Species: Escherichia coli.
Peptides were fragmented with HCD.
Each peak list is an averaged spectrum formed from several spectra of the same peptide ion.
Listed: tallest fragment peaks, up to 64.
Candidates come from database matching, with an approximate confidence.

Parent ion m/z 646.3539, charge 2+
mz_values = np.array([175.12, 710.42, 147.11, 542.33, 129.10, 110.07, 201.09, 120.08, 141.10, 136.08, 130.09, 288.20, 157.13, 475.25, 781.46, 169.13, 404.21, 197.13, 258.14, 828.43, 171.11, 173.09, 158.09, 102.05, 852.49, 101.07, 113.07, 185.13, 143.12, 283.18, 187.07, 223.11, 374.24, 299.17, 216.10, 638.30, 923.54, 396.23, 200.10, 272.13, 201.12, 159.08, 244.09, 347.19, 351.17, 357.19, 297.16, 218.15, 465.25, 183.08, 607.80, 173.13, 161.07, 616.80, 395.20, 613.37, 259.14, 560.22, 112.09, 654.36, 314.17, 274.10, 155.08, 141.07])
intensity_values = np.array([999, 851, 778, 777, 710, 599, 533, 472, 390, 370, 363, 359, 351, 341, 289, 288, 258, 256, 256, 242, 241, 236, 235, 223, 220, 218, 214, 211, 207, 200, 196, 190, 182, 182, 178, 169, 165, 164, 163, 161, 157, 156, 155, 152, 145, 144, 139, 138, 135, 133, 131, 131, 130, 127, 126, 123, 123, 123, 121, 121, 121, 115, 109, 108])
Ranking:
- EAAPAAAPAPAAGVK 0.99
Mods: none; Elemental formula: C57H94N16O18; Bonds covered: 10 of 14; Protein match: Dihydrolipoyllysine-residue acetyltransferase component of pyruvate dehydrogenase complex (aceF, P06959); Residues: 193-207; Order not fixed by the main ion series: E1-A2, P10-A11, A12-V14
Assignments:
147.11	y1
374.24	y4
542.33	y6
613.37	y7
710.42	y8
781.46	y9
852.49	y10
923.54	y11
201.09	b2
272.13	b3
129.10	y1-18
130.09	y1-17
183.08	b2-18
351.17	b4-18
102.05	a1
173.09	a2
200.10	int AAG
297.16	int PAAG
299.17	int AAGV
396.23	int PAAGV
465.25	int PAPAAG